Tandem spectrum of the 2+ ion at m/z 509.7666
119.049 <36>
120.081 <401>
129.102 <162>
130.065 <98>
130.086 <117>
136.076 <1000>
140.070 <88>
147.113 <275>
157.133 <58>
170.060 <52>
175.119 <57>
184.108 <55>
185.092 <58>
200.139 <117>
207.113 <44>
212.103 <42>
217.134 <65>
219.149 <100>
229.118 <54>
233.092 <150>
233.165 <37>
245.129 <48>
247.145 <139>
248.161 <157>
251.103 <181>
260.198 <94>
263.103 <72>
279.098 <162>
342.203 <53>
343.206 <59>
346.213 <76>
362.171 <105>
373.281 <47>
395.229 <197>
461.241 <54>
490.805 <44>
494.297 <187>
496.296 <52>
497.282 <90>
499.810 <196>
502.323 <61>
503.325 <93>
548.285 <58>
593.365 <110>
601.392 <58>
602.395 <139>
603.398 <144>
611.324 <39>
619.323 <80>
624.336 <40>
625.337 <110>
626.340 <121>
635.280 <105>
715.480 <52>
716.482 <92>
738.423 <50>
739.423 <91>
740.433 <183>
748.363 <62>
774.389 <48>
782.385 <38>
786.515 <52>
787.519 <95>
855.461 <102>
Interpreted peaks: {"147.113": "y1", "248.161": "y2", "395.229": "y3", "494.297": "y4", "593.365": "y5", "740.433": "y6", "855.461": "y7", "279.098": "b2", "129.102": "y1-H2O", "130.086": "y1-NH3", "251.103": "a2", "219.149": "internal-FV-CO", "247.145": "internal-FV", "263.103": "internal-DF", "346.213": "internal-FVV", "362.171": "internal-DFV", "461.241": "internal-DFVV", "120.081": "imm(F)", "136.076": "imm(Y)"}
Peptide: YDFVVFTK
Confidence in the match: very strong
Modified residues: none
Theoretical neutral mass: 1017.5171 Da
Precursor mass error: +1.5 ppm
Intensity explained: 53%
Bonds covered: 7 of 7
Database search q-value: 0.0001
From protein: Large ribosomal subunit protein uL4 (rplD, A0A857DH75)
Position in protein: 190-197
Organism: Dehalobacter restrictus
Neutral mass: 1017.519 Da
Another precursor seems to contribute: RSDFELYAMIER, charge 3, m/z 510.59; its peaks: y1 175.119, y4 548.285, y5 619.323, b5 635.280, b6 748.363, y6 782.385

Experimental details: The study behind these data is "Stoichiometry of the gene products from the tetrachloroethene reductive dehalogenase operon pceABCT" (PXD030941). Organism(s): Dehalobacter restrictus. Digestion protease: trypsin. Instrument: Orbitrap Exploris 480; fragmentation: HCD.